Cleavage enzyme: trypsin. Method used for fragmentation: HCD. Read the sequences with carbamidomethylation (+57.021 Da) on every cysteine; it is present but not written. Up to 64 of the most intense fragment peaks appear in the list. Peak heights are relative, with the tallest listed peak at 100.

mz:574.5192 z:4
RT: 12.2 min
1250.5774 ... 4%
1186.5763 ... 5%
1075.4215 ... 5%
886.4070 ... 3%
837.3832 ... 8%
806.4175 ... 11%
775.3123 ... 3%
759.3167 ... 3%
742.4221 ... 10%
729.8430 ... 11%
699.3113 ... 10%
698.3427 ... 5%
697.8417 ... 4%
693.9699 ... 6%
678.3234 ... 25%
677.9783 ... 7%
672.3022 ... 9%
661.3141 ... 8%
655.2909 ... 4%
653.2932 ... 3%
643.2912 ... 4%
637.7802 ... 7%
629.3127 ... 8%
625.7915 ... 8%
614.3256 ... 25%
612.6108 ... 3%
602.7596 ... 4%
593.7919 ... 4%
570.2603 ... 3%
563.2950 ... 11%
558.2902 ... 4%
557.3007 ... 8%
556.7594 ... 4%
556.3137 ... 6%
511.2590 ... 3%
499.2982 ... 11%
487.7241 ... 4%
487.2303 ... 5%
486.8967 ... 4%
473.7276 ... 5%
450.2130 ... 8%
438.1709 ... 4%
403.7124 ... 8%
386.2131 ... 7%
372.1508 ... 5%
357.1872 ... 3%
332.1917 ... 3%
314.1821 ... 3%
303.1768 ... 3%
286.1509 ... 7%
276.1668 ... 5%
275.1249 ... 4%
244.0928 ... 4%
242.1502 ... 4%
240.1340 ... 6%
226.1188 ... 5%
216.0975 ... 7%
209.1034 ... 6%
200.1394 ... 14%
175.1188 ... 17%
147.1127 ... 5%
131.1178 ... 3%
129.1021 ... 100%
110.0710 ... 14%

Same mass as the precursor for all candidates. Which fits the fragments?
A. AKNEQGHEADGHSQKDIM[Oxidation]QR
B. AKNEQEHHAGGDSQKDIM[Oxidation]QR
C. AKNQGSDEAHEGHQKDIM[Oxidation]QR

Answer: B (AKNEQEHHAGGDSQKDIM[Oxidation]QR). b and y ions with a match: 13 for A, 19 for B and 12 for C.

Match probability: 0.99
Annotated peaks: {"110.0710": "imm. H", "175.1188": "y1", "200.1394": "b2", "303.1768": "y2", "314.1821": "b3", "372.1508": "internal NEQ", "386.2131": "y3-CH4SO", "403.7124": "y6++", "450.2130": "y3", "486.8967": "y13+++", "487.2303": "y13+++ isotope", "487.7241": "b8++", "499.2982": "y4-CH4SO", "511.2590": "y8++", "556.7594": "y19++++", "563.2950": "y4", "570.2603": "precursor-NH3++++", "593.7919": "y11-CH4SO++", "614.3256": "y5-CH4SO", "625.7915": "y11++", "629.3127": "y12-CH4SO++", "637.7802": "b12++", "661.3141": "y12++", "678.3234": "y5", "697.8417": "y13-CH4SO++", "698.3427": "y13-CH4SO++ isotope", "699.3113": "y18+++", "729.8430": "y13++", "742.4221": "y6-CH4SO", "806.4175": "y6", "837.3832": "b7", "1186.5763": "y11-CH4SO", "1250.5774": "y11"}